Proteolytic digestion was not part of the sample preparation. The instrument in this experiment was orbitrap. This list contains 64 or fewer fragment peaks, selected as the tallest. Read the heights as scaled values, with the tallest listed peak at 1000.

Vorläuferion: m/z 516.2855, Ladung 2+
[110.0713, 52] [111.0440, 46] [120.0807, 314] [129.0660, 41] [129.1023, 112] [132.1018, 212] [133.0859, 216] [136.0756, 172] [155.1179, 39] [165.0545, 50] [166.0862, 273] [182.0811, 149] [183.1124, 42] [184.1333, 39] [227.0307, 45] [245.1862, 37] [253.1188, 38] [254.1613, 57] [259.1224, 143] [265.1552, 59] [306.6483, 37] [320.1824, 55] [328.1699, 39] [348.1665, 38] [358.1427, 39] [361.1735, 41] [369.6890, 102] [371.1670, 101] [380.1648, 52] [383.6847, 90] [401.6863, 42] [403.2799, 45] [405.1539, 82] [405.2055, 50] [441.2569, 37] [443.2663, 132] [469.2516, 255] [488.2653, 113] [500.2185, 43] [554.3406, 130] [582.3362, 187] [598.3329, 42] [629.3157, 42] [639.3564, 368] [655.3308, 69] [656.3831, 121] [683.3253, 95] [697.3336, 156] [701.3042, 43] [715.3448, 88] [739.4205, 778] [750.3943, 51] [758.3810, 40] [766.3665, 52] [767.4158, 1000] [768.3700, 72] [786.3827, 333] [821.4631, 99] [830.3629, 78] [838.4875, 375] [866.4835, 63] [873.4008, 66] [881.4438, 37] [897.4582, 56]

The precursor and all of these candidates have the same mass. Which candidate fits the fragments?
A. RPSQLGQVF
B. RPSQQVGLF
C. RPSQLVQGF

Answer: A
How many b and y ions does each candidate match? 9 for A, 4 for B and 5 for C.

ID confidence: 0.99
Fragment annotation: 120.0807 (Imm-F), 166.0862 (y1), 254.1613 (b2), 265.1552 (y2), 320.1824 (b6^2), 441.2569 (a4), 469.2516 (b4), 554.3406 (a5), 582.3362 (b5), 639.3564 (b6), 739.4205 (a7), 750.3943 (b7-NH3), 767.4158 (b7), 838.4875 (a8), 866.4835 (b8)